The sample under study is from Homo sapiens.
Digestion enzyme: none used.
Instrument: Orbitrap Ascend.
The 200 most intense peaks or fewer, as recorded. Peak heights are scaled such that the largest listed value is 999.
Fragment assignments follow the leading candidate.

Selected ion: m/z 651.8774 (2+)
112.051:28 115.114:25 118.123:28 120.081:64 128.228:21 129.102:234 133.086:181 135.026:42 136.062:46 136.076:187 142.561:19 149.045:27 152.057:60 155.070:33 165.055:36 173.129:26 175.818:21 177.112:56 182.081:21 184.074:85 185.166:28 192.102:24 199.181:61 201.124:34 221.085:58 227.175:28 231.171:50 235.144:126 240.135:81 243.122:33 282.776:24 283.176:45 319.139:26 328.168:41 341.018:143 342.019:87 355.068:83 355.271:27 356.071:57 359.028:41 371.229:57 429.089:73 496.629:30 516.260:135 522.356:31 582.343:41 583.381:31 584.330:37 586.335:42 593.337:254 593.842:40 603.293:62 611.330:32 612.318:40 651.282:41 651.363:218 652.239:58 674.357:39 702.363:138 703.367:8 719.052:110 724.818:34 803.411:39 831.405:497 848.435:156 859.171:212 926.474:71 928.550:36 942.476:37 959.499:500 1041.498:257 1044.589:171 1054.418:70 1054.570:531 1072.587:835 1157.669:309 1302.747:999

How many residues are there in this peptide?
Its length is 11 residues.

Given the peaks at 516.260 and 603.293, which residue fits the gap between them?
gap=87.033; residue=serine (S); residue mass=87.032

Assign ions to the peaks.
231.171 y2, 355.271 int(KLL), 371.229 int(EKL), 516.260 b4, 583.381 y5-H2O, 584.330 b10-H2O^2, 593.337 b10^2, 593.842 b10^2 13C, 603.293 b5, 702.363 b6, 703.367 b6 13C, 803.411 a7, 831.405 b7, 942.476 b8-NH3, 959.499 b8, 1044.589 a9, 1054.570 b9-H2O, 1072.587 b9, 1302.747 precursor

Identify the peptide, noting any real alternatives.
{"RMLDSVEKLLV": "99%"}

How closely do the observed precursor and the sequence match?
The m/z should be 651.8761 in theory, so the error is +1.9 ppm.

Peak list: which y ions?
y2.

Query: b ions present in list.
b4, b5, b6, b7, b8, b9 and b10.